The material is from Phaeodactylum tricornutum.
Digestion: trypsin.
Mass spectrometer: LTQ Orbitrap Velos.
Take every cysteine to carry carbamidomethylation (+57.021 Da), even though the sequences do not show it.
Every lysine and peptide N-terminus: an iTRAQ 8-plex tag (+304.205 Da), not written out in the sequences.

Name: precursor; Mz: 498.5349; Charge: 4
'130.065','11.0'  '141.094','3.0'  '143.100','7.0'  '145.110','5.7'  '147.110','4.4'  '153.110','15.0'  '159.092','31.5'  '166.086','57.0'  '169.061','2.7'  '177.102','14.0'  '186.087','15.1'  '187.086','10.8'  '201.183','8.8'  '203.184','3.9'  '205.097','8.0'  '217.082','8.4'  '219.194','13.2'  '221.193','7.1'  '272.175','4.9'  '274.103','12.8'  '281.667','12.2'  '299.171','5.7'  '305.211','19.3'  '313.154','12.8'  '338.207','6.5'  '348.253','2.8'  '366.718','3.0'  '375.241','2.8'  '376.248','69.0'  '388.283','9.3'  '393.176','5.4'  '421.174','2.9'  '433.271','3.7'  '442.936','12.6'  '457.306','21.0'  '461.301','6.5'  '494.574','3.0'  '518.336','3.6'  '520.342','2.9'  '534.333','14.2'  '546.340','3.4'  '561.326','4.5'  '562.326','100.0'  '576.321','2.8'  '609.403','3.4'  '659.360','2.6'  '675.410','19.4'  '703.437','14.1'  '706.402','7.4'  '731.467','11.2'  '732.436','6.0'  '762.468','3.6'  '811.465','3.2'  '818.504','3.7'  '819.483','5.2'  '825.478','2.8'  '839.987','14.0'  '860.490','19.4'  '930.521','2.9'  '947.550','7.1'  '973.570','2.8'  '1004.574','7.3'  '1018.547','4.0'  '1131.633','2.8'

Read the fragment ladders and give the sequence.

From precursor m/z 498.5349 and charge 4+, the neutral mass comes to 1990.110 Da.

From the C-terminus, the y series, with water plus one proton (19.018) as its origin:
y1 166.086: +147.068 = F
y2 313.154: +147.068 = F
y 1018.547: +705.393 = a gap, not read here
y 1131.633: +113.086 = L/I
How far from the last y ion to MH+? 859.48 = a gap, not read here

Here is the b series, read from the N-terminus and starting from a proton (1.007):
b1 376.248: +375.241 = A with the terminal +304.21
b2 562.326: +186.078 = W
b3 675.410: +113.084 = L/I
b4 732.436: +57.026 = G
b5 860.490: +128.054 = Q
b6 973.570: +113.080 = L/I

Result: AWLGQL(705.393 Da)FF, incomplete where a mass is shown. I and L are not distinguished.

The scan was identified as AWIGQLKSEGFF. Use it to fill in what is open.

K(itraq8)SEG accounts for the 705.393 gap (calc. 705.396).
Peptide mass: 1990.114 Da (calculated).

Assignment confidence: confident
Peak identities: 166.086 -> y1 | 313.154 -> y2 | 1018.547 -> y6 | 1131.633 -> y7 | 376.248 -> b1 | 562.326 -> b2 | 675.410 -> b3 | 732.436 -> b4 | 860.490 -> b5 | 973.570 -> b6 | 703.437 -> b7++ | 839.987 -> b10++ | 706.402 -> y10-H2O++ | 348.253 -> a1 | 534.333 -> a2 | 177.102 -> int(GF-CO) | 186.087 -> int(GQ) | 205.097 -> int(GF) | 217.082 -> int(SE) | 274.103 -> int(SEG) | 299.171 -> int(IGQ) | 731.467 -> int(GQLK) | 762.468 -> int(LKSE) | 159.092 -> imm W | 305.211 -> cleaved tag